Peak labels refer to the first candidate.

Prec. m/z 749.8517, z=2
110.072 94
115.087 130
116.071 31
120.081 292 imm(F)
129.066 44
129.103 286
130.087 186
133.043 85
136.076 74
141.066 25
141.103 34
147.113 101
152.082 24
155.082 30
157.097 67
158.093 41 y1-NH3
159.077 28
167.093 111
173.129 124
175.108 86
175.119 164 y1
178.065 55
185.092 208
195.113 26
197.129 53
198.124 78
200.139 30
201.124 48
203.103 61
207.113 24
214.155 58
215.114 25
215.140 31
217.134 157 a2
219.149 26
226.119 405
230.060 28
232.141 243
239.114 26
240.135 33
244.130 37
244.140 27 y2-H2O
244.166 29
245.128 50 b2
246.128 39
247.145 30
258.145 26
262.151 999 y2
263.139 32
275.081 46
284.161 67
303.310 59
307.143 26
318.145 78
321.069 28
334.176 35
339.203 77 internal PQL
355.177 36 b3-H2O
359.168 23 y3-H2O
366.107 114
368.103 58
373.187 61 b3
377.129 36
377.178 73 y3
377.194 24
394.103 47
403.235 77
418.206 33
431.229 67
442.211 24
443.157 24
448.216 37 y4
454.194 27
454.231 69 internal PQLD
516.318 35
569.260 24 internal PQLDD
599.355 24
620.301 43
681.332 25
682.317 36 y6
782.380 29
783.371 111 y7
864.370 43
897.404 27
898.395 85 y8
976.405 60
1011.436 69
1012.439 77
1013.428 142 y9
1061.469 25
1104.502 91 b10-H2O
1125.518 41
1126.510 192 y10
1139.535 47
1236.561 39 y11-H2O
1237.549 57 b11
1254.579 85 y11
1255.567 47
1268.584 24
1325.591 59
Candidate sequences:
- FPQLDDTSFAN(deam)SR (confidence 0.90)
Modified residues: deamidation on N11
Mass error: +10.2 ppm
Share of listed intensity explained: 38%
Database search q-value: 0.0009
Source protein: Fatty acid synthase (Fasn, P19096)
Residues: 1705-1717
Species: Mus musculus
Neutral mass: 1497.689 Da
Order not fixed by the main ion series: F1-P2, S8-F9

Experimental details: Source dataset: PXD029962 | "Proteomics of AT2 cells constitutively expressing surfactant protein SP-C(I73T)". Organism: Mus musculus. Experimental condition: strain: C57BL/6J; material: isolated lung alveolar type 2 cells; genotype: Sftpc I73T knock-in with Emc3 deletion in AT2 cells (I73T/CreERT;Emc3 flox/flox). The proteins had been digested by trypsin. Spectra were recorded on Q Exactive HF using HCD fragmentation.